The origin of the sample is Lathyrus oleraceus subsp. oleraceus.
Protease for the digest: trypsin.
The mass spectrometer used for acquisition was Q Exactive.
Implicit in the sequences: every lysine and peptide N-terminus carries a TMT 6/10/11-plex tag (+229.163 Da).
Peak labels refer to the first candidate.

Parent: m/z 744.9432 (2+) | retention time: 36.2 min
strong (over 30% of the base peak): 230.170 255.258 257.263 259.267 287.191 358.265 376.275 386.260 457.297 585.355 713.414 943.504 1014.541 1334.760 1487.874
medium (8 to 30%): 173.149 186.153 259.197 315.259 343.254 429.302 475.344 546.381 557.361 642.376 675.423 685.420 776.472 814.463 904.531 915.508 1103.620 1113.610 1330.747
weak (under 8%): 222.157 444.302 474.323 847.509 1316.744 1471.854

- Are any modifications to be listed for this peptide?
  No modifications to list.

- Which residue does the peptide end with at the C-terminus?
  Lysine, symbol K.

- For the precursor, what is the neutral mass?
  1487.872 Da, from (m/z − 1.00728) × 2.

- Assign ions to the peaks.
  {"230.17": "whole tag", "259.20": "a1", "287.19": "b1", "358.27": "a2", "376.28": "y1", "386.26": "b2", "429.30": "a3", "457.30": "b3", "475.34": "y2", "546.38": "y3", "557.36": "a4", "585.36": "b4", "642.38": "b5", "675.42": "y4", "685.42": "a6", "713.41": "b6", "776.47": "y5", "814.46": "b7", "847.51": "y6", "904.53": "y7", "915.51": "a8", "943.50": "b8", "1014.54": "b9", "1103.62": "y9", "1113.61": "b10"}

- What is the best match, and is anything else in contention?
  GVAQGATEAVK
Chance of being right: 0.99